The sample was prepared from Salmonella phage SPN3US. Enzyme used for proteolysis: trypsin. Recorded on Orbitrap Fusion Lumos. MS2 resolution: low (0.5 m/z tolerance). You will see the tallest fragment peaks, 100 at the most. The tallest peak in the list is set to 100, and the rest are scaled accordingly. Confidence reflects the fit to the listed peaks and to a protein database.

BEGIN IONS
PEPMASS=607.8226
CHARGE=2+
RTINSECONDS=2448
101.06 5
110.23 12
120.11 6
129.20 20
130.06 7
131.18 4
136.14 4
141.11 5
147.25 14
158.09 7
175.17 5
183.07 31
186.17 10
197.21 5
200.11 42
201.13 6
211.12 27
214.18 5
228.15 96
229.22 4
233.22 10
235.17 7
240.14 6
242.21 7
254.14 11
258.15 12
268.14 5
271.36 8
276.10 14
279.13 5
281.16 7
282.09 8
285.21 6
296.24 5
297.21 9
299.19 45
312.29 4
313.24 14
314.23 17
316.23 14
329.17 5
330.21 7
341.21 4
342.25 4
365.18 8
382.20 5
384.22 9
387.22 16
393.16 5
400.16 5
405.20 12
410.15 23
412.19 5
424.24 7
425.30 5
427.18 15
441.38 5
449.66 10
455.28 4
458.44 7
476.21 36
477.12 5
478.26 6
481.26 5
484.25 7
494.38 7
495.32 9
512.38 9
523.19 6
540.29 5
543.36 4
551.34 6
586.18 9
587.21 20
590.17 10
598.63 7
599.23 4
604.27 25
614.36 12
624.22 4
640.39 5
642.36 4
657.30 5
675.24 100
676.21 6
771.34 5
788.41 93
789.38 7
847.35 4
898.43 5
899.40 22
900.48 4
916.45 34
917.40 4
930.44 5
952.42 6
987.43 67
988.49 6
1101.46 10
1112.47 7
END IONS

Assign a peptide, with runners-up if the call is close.
LNAQLAQAEEK
Conf.: 99%

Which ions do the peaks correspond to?
675.24 → y6
228.15 → b2
788.41 → y7
987.43 → y9
299.19 → b3
200.11 → a2
476.21 → y4
916.45 → y8
211.12 → b2-NH3
604.27 → y5
410.15 → b4-NH3
899.40 → y8-NH3
587.21 → y5-NH3
387.22 → y3-H2O
427.18 → b4
147.25 → y1
276.10 → y2
405.20 → y3
258.15 → y2-H2O
1101.46 → y10
586.18 → y5-H2O
282.09 → b3-NH3
281.16 → b3-H2O
789.38 → y7 13C
523.19 → b5-NH3
988.49 → y9 13C
676.21 → y6 13C
771.34 → y7-NH3
657.30 → y6-H2O
477.12 → y4 13C
898.43 → y8-H2O
540.29 → b5
900.48 → y8-NH3 13C
917.40 → y8 13C